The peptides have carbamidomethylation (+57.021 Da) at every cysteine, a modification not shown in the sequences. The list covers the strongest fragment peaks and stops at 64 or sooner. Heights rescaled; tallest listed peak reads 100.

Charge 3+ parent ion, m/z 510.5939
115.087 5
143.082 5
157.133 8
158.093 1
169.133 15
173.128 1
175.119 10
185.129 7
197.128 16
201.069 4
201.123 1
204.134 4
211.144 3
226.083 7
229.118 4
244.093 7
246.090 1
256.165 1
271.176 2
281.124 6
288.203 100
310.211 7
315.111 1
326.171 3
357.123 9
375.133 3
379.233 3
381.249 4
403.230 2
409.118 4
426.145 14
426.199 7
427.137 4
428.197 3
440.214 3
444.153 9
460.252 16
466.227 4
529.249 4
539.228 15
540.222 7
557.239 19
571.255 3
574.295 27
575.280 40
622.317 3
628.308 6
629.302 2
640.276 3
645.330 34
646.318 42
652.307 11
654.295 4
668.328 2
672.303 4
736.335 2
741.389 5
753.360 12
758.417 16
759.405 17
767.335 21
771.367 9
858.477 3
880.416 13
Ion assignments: y1 175.119 | y2 288.203 | y3 403.230 | y4 460.252 | y5 575.280 | y6 646.318 | y7 759.405 | y8 858.477 | b2 244.093 | b3 375.133 | b6 672.303 | b7 771.367 | y1-NH3 158.093 | y2-NH3 271.176 | y6-H2O 628.308 | y7-H2O 741.389 | b2-H2O 226.083 | b3-H2O 357.123 | b4-H2O 444.153 | b5-H2O 557.239 | b6-H2O 654.295 | b7-H2O 753.360 | int(IA-CO) 157.133 | int(PV-CO) 169.133 | int(SI-CO) 173.128 | int(IA) 185.129 | int(PV) 197.128 | int(SI) 201.123 | int(IP) 211.144 | int(DI) 229.118 | int(NM) 246.090 | int(IPV) 310.211 | int(PVIA) 381.249
Top hit: ENMSIPVIAN(deam)GDIR
Match confidence: high, 98%
Lower-ranked matches: -
Chemical formula: C64H108N18O23S | Theoretical neutral mass: 1528.7555 Da | Precursor error: +2.8 ppm | Bond coverage: 10 of 13

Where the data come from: The origin of the sample is Homo sapiens. The sample was digested using trypsin. Precursor fragmentation: HCD.